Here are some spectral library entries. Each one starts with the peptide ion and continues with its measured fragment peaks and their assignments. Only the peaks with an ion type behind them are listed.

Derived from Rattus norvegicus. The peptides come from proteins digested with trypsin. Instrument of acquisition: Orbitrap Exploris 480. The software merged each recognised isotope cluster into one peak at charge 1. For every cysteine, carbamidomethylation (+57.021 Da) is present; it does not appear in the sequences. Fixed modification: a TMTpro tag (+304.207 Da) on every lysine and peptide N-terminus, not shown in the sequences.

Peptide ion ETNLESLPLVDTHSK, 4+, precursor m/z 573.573
110.071 <307> = immonium H
183.149 <349> = LP-28 internal
211.144 <294> = LP internal
216.098 <80> = TN internal
217.081 <73> = ES internal
305.214 <293> = intact tag
310.211 <67> = PLV internal
388.734 <74> = y4^2
425.238 <128> = PLVD internal
434.256 <274> = b1
451.318 <687> = y1
517.294 <74> = b2-18
535.304 <207> = b2
538.351 <605> = y2
649.346 <999> = b3
675.410 <189> = y3
734.436 <52> = a4
762.431 <321> = b4
776.456 <56> = y4
891.481 <281> = b5
960.489 <208> = b6-18
978.506 <81> = b6
1200.689 <585> = y8
Confidence: 99%